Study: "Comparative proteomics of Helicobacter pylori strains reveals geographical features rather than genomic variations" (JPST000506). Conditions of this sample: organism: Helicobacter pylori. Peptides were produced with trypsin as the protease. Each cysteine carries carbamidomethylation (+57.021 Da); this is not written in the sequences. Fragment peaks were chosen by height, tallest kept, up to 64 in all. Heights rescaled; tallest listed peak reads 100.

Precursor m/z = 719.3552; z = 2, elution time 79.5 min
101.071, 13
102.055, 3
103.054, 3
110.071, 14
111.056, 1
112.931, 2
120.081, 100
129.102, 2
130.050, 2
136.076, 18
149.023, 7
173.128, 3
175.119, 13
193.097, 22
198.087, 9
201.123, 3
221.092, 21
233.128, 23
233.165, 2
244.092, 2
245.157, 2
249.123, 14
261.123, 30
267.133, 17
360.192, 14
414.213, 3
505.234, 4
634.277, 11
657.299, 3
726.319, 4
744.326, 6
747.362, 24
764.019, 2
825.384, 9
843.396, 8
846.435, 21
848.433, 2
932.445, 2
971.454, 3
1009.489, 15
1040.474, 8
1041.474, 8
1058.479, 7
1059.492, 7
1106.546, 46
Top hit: IYHNESVQSLFT (firm)
Modified residues: none
Elemental formula: C65H96N16O21
Error: +1.6 ppm
Share of listed intensity explained: 46%
Species: Helicobacter pylori
Measured neutral mass: 1436.696 Da
Residues whose order the peaks leave open: I1-H3, N4-E5, F11-T12
Fragment assignments:
m/z 101.071: immonium Q
m/z 102.055: y(1)-H2O
m/z 110.071: immonium H
m/z 120.081: immonium F
m/z 136.076: immonium Y
m/z 173.128: internal SL-CO
m/z 201.123: internal SL
m/z 244.092: internal NE
m/z 249.123: y(2)-H2O
m/z 267.133: y(2)
m/z 414.213: b(3)
m/z 657.299: b(5)
m/z 726.319: b(6)-H2O
m/z 744.326: b(6)
m/z 825.384: b(7)-H2O
m/z 843.396: b(7)
m/z 971.454: b(8)
m/z 1040.474: b(9)-H2O
m/z 1041.474: b(9)-NH3
m/z 1058.479: b(9)